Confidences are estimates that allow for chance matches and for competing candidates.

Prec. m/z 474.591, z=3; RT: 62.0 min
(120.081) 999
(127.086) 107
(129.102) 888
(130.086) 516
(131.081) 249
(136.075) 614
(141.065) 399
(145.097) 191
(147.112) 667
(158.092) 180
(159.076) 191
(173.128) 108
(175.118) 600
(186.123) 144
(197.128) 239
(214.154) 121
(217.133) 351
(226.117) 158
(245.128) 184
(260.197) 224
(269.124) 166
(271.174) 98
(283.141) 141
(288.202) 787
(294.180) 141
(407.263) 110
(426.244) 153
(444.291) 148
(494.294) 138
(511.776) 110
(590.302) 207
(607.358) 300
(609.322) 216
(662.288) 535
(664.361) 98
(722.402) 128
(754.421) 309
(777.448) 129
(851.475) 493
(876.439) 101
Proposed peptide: GTQLGDKLDSFIK (0.99)
Formula: C63H104N16O21
Intensity explained: 43%
Taxon: Mus musculus
Ions assigned: 120.081 immonium F; 129.102 y1-H2O; 130.086 y1-NH3; 131.081 a2; 141.065 b2-H2O; 147.112 y1; 159.076 b2; 260.197 y2; 269.124 b3-H2O; 407.263 y3; 494.294 y4; 511.776 y9 2+; 609.322 y5; 722.402 y6

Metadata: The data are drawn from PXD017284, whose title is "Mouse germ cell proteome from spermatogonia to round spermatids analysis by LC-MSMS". Derived from Mus musculus. Proteolytic enzyme: trypsin. Spectra were recorded on Q Exactive HF using HCD fragmentation.